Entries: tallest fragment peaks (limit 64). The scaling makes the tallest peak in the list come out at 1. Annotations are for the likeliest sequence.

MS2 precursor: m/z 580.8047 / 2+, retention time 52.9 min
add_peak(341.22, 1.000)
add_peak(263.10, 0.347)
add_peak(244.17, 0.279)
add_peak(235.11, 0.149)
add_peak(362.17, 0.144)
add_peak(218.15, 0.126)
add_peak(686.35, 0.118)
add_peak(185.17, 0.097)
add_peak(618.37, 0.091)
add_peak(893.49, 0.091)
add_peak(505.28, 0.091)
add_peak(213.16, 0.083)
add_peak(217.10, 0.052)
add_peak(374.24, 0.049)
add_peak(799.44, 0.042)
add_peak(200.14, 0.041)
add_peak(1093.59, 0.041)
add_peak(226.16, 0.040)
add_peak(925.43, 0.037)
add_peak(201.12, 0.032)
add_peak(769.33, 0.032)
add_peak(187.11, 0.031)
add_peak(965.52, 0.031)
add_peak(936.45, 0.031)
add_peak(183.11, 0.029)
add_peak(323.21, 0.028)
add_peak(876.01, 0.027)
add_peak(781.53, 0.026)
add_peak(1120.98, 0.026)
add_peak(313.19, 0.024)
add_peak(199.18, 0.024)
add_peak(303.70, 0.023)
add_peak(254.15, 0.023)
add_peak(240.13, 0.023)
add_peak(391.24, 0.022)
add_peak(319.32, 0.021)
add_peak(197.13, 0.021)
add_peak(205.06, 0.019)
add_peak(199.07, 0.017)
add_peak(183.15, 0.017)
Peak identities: internal-VI-CO (185.17), internal-VI (213.16), y2-H2O (226.16), a2 (235.11), y2 (244.17), b2 (263.10), y3-H2O (323.21), y3 (341.22), b3 (362.17), y6 (686.35), y7 (799.44)
Sequences that fit:
1. FDVIVMDPPK | 0.99
Mods: none
Error: +0.1 ppm
Matched intensity: 68%
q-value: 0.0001

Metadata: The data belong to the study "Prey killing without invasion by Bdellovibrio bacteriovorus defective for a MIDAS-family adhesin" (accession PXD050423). Sample details: organism: Escherichia coli prey with Bdellovibrio bacteriovorus predator; strain: B. bacteriovorus HD100 Δbd0875 on E. coli S17-1; material: empty bdelloplasts enriched by Percoll gradient; genotype: predator deletion of bd0875 (MIDAS adhesin). Cleaved with trypsin. Fragmentation: HCD; instrument: Q Exactive.